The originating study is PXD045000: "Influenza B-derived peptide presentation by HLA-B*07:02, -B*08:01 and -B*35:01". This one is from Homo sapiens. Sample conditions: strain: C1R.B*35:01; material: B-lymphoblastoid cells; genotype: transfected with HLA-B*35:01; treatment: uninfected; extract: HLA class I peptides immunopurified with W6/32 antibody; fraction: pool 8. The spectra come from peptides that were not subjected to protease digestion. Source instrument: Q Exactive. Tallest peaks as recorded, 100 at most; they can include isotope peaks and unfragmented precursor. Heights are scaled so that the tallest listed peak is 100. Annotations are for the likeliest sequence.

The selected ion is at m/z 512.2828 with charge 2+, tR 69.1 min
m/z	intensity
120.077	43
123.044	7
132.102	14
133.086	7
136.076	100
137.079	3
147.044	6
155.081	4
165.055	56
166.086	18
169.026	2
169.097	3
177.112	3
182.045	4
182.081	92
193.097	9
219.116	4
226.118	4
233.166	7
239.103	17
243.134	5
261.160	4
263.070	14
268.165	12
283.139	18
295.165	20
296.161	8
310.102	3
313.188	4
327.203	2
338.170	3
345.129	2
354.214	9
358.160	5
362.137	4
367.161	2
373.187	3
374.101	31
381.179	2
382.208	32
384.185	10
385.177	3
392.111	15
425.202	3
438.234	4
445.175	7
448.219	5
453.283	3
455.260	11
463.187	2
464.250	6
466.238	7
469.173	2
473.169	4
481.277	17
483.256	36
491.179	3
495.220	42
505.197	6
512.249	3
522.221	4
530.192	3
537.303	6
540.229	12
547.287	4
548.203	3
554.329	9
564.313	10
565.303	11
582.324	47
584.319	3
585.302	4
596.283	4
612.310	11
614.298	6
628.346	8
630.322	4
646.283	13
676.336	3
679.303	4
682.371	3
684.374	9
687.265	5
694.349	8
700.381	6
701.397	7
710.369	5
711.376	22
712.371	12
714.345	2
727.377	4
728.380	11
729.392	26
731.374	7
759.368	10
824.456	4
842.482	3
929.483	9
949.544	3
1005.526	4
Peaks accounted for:
* 182.081 = y1
* 295.165 = y2
* 384.185 = b4
* 483.256 = b5
* 582.324 = b6
* 729.392 = b7
* 842.482 = b8
* 367.161 = b4-NH3
* 564.313 = b6-H2O
* 565.303 = b6-NH3
* 711.376 = b7-H2O
* 455.260 = a5
* 554.329 = a6
* 701.397 = a7
* 283.139 = PAN internal
* 313.188 = NVV internal
* 382.208 = PANV internal
* 481.277 = PANVV internal
* 628.346 = PANVVF internal
* 136.076 = immonium Y
* 137.079 = immonium Y M+1
Putative peptide: TPANVVFLY (0.99)
Modifications: none; Matched intensity: 44%; Bonds covered: 5 of 8; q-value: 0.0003; From protein: Cyclin-dependent kinase 5 activator 1 (CDK5R1, Q15078); Position in protein: 197-205; Residues the ladder does not order: T1-N4